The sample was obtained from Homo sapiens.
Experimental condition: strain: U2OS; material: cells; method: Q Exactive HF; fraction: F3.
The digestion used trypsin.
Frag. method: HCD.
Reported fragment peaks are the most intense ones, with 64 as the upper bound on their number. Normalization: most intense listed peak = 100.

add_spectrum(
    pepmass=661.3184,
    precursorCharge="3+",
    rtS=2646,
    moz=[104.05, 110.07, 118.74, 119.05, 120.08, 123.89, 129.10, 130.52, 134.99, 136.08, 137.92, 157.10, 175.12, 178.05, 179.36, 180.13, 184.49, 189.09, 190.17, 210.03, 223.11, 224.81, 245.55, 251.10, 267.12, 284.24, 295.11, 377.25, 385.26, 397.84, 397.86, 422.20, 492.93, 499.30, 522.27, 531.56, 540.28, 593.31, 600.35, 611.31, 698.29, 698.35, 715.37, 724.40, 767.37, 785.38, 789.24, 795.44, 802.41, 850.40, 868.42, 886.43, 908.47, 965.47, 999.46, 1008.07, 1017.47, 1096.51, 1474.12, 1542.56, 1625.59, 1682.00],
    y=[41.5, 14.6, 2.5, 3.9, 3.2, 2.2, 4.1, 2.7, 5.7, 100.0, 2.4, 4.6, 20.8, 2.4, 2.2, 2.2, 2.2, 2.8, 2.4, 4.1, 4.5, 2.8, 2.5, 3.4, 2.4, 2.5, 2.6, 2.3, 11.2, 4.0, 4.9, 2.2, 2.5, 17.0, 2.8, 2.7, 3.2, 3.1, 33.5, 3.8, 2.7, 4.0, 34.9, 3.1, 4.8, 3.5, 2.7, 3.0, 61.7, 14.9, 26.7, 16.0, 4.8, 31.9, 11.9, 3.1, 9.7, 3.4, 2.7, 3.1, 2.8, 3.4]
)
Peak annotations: 175.12 = y1, 385.26 = y3, 499.30 = y4, 600.35 = y5, 715.37 = y6, 802.41 = y7, 965.47 = y8, 1096.51 = y9, 189.09 = b2, 540.28 = b5, 611.31 = b6, 698.35 = b7, 785.38 = b8, 886.43 = b9, 1017.47 = b10, 522.27 = b5-H2O, 593.31 = b6-H2O, 767.37 = b8-H2O, 868.42 = b9-H2O, 999.46 = b10-H2O, 223.11 = internal YS-CO, 251.10 = internal YS, 267.12 = internal MY-CO, 295.11 = internal MY, 104.05 = imm. M, 110.07 = imm. H, 136.08 = imm. Y
Peptide: TSLHTASSTMYSN[Deamidated]TNPLR - 99%
Molecular formula: C82H132N24O31S; Error: +6.2 ppm; Matched intensity: 80%; Backbone bonds with an ion: 13 of 17; Source protein: Highly divergent homeobox (HDX, Q7Z353); Order not fixed by the main ion series: T1-S2, L3-T5, P16-L17